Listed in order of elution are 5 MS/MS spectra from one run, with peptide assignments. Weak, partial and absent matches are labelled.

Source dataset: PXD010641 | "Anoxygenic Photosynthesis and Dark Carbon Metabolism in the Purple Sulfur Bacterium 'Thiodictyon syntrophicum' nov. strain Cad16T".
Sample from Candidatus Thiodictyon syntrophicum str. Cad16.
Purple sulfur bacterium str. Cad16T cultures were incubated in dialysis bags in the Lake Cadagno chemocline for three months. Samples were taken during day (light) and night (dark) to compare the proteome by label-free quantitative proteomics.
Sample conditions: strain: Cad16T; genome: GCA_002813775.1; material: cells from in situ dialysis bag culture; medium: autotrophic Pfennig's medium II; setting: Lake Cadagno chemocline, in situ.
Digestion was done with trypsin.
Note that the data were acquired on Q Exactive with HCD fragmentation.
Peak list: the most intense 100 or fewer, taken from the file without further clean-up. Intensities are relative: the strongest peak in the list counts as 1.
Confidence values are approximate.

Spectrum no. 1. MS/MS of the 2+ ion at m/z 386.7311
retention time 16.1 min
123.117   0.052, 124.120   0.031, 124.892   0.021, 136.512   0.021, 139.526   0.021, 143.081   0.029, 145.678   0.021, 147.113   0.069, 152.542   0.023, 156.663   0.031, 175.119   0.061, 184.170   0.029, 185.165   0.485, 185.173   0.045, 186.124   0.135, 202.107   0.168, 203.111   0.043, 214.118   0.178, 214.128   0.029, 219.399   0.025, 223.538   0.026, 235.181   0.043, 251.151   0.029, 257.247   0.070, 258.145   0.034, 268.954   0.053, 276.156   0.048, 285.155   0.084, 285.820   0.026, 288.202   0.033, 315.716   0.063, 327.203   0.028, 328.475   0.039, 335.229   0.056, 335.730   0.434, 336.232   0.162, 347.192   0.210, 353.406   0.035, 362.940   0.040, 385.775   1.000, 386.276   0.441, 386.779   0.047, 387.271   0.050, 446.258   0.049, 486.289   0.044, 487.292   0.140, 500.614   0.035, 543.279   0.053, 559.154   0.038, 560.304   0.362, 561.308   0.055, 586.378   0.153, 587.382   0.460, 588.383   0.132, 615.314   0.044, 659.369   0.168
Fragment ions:
ion	m/z
y1	147.113
a2	185.165
y2-H2O	258.145
y2	276.156
int. NLG	285.155
b3	327.203
y4	446.258
y5-NH3	543.279
y5	560.304
y5 13C	561.308
y6	659.369
Likeliest peptide: IVNLGEK 0.85
Mods: none
Theoretical neutral mass: 771.4491 Da
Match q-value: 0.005

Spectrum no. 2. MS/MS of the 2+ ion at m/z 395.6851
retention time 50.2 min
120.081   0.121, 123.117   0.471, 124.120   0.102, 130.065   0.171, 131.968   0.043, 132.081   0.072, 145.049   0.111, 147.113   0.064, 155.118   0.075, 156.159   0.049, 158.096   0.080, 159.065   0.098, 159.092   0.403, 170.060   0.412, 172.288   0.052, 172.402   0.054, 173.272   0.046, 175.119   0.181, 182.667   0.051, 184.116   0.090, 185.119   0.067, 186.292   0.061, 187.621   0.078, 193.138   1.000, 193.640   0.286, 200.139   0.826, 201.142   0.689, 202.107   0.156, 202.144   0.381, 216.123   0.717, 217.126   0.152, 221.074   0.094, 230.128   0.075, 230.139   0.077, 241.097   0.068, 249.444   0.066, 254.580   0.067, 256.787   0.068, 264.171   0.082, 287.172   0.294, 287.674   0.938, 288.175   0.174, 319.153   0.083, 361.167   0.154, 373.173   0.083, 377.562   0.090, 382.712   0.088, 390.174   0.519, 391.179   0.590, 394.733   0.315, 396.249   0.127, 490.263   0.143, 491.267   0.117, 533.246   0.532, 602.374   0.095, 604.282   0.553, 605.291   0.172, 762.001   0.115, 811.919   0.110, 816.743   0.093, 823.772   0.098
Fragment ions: nothing assigned
Likeliest peptide: no reliable match

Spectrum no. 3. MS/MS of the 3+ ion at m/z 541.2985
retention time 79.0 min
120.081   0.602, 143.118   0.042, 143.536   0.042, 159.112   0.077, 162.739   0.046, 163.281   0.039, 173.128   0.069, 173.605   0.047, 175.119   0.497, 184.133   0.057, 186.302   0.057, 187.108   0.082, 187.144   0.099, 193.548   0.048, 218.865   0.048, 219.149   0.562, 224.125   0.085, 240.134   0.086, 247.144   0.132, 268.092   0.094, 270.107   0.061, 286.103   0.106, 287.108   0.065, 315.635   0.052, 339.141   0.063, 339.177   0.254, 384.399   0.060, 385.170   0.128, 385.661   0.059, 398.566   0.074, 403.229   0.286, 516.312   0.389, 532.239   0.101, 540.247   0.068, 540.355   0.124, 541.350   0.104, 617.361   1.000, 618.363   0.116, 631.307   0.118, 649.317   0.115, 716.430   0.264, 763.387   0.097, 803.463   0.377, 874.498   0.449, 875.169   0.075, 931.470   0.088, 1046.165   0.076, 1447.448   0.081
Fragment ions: nothing assigned
Likeliest peptide: unknown

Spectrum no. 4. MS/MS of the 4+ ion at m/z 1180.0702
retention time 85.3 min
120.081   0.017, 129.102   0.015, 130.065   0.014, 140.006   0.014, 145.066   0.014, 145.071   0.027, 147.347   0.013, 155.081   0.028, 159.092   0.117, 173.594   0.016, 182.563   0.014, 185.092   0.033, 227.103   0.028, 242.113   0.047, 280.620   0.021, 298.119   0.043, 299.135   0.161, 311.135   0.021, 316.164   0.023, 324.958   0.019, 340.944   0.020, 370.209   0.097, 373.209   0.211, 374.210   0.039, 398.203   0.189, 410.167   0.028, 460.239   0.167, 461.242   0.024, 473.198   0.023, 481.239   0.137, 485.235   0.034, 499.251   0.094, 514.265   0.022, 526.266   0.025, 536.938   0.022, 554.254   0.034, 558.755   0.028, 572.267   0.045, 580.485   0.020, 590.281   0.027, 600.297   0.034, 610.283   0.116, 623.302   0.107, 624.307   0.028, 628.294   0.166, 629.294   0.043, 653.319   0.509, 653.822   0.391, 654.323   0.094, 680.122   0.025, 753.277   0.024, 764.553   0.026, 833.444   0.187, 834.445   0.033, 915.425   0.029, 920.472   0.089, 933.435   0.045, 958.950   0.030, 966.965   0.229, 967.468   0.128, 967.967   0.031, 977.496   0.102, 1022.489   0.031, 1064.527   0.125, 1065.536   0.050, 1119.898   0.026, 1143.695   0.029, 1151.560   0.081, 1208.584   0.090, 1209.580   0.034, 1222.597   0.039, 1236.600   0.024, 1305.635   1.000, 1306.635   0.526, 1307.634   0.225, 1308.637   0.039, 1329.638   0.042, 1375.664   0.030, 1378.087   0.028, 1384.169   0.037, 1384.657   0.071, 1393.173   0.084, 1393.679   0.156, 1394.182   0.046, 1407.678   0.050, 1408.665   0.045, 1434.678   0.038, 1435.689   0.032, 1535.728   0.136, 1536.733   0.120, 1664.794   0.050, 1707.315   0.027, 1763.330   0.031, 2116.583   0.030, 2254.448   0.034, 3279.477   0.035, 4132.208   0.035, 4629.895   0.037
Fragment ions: nothing assigned
Likeliest peptide: no peptide assigned

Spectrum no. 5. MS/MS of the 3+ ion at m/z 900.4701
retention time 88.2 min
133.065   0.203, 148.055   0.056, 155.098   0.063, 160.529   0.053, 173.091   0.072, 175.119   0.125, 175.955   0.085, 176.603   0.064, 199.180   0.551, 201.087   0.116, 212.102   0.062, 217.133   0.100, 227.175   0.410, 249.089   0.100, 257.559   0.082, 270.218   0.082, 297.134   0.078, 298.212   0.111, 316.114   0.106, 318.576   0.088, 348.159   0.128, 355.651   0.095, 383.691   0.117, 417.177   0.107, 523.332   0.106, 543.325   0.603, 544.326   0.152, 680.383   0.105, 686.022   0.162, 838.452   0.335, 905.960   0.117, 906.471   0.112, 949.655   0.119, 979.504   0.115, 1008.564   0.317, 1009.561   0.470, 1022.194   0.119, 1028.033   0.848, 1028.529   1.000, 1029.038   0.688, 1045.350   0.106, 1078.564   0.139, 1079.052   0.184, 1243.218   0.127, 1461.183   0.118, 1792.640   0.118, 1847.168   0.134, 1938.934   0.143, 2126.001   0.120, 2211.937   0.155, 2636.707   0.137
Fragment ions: nothing assigned
Likeliest peptide: no peptide assigned